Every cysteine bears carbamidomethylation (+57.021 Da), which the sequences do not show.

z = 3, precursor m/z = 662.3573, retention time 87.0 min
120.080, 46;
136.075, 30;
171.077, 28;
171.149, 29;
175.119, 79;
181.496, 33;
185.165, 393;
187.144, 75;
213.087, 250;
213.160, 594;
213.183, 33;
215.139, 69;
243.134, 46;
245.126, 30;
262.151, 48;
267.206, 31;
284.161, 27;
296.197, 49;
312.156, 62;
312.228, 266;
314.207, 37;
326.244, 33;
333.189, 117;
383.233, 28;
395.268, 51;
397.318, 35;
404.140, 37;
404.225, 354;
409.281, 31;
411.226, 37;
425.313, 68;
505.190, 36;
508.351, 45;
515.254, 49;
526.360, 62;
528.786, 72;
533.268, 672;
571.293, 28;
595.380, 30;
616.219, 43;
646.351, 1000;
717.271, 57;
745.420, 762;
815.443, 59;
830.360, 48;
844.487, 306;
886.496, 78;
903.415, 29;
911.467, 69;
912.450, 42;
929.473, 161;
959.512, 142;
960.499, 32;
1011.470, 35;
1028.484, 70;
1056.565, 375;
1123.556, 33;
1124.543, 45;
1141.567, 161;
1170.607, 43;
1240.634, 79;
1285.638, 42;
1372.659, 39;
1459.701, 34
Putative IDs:
* VLVLTSSDNPDVVLEAASR - near certain
Mods: none | Chemical formula: C85H145N23O31 | Intensity explained: 86% | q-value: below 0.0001 | From protein: IMC-associated protein 1 (TGME49_283510, S8F567) | Position in protein: 271-289 | Taxon: Toxoplasma gondii | Measured neutral mass: 1984.050 Da | Order not shown by the fragments: V1-L2
Peak labels: y1 = 175.119, a2 = 185.165, internal LT-CO = 187.144, internal PD = 213.087, b2 = 213.160, internal LT = 215.139, internal LE = 243.134, y2-NH3 = 245.126, y2 = 262.151, internal VLT-H2O = 296.197, internal PDV = 312.156, b3 = 312.228, internal VLT = 314.207, internal LVL = 326.244, y3 = 333.189, a4 = 397.318, internal SSDN = 404.140, y4 = 404.225, internal PDVV = 411.226, b4 = 425.313, b5-H2O = 508.351, y5-H2O = 515.254, b5 = 526.360, y10++ = 528.786, y5 = 533.268, b6-H2O = 595.380, y6 = 646.351, y7 = 745.420, b8 = 815.443, y8 = 844.487, y9 = 959.512, y10 = 1056.565, b11-H2O = 1123.556, b11-NH3 = 1124.543, b11 = 1141.567, y11 = 1170.607, b12 = 1240.634, y12 = 1285.638, y13 = 1372.659, y14 = 1459.701

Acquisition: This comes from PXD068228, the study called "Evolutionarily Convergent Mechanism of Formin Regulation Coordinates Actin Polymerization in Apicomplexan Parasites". Organism: Toxoplasma gondii ME49. The proteins had been digested by trypsin. Recorded on Orbitrap Eclipse.